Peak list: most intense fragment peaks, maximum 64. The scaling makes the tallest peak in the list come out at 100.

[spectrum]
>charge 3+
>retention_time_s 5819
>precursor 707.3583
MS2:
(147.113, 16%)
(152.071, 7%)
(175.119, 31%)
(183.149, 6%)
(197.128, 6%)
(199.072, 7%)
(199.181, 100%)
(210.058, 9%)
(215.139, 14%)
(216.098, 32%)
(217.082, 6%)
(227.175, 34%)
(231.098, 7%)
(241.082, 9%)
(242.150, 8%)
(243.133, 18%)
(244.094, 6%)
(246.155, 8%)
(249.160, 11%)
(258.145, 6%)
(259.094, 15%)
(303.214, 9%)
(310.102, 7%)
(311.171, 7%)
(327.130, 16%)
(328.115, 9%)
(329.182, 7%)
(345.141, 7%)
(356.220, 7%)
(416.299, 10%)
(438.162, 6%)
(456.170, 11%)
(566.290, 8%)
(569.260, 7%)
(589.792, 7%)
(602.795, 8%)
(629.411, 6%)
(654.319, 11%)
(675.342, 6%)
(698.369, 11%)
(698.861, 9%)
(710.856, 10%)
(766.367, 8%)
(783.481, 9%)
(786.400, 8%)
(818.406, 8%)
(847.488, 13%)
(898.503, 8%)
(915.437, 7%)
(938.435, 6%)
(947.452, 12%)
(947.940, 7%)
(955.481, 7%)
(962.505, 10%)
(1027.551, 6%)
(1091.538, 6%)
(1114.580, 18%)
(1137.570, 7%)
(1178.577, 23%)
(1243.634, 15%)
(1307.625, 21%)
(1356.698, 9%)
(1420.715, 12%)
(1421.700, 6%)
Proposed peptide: LLEESQLESEDAM[Oxidation]NVLRK (99%)
Mods: oxidation on M13
Error: +3.0 ppm
Explained intensity: 71%
Cleavages seen: 13 of 17
Labelled peaks: {"147.113": "y1", "303.214": "y2", "416.299": "y3", "629.411": "y5", "847.488": "y7", "962.505": "y8", "1091.538": "y9", "1178.577": "y10", "589.792": "y10^2", "1307.625": "y11", "654.319": "y11^2", "1420.715": "y12", "710.856": "y12^2", "818.406": "y14^2", "947.452": "y16^2", "227.175": "b2", "356.220": "b3", "783.481": "y7-CH4SO", "1027.551": "y9-CH4SO", "1114.580": "y10-CH4SO", "1243.634": "y11-CH4SO", "766.367": "y13-NH3^2", "786.400": "y14-CH4SO^2", "938.435": "y16-H2O^2", "199.181": "a2", "199.072": "internal ES-H2O", "215.139": "internal LE-CO", "216.098": "internal SQ", "217.082": "internal ES", "231.098": "internal EE-CO", "241.082": "internal EE-H2O", "242.150": "internal QL", "243.133": "internal LE", "259.094": "internal EE", "311.171": "internal SQL-H2O", "327.130": "internal ESQ-H2O", "329.182": "internal SQL", "345.141": "internal ESQ"}

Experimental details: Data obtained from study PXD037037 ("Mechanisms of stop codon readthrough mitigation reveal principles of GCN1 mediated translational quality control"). The study covers Caenorhabditis elegans and Homo sapiens. The peptides come from proteins digested with trypsin. Fragmentation was carried out by HCD, with Q Exactive HF as the instrument.